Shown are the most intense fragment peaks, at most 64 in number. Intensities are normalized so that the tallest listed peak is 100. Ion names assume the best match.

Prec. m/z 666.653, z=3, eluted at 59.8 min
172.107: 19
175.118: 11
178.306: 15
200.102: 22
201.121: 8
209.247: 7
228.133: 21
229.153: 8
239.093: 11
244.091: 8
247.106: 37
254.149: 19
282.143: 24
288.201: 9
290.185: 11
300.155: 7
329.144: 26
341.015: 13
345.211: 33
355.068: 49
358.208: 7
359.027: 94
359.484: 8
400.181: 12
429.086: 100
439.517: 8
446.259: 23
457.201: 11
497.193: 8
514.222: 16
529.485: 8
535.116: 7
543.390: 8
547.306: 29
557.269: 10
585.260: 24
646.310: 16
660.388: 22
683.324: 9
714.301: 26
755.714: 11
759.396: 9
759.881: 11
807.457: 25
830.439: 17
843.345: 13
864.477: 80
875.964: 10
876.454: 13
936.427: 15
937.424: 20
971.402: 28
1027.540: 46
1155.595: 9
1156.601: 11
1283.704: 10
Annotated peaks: y3 +PTK at 345.21, y4 +T at 446.26, y5 +T at 547.31, y6 +L at 660.39, y7 +F at 807.46, y8 +G at 864.48, y9 +Y at 1027.54, y10 +Q at 1155.60, b2 +[Carbamidomethyl]-AA at 200.10, b3 +E at 329.14, b4 +A at 400.18, b5 +G at 457.20, b6 +G at 514.22, b7 +A at 585.26, b8 +E at 714.30, b9 +E at 843.35, b10 +Q at 971.40, a2 at 172.11, a7 at 557.27, int. TTP-H2O at 282.14, int. TTP at 300.16, y10 M+1 at 1156.60
Proposed sequence: [Carbamidomethyl]-AAEAGGAEEQYGFLTTPTK
Conf.: more likely than not

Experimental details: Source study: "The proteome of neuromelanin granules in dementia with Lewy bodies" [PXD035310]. This one is from Homo sapiens. Proteins were subjected to digestion with trypsin. Peptides were fragmented with HCD and the spectra were recorded on Orbitrap Fusion Lumos.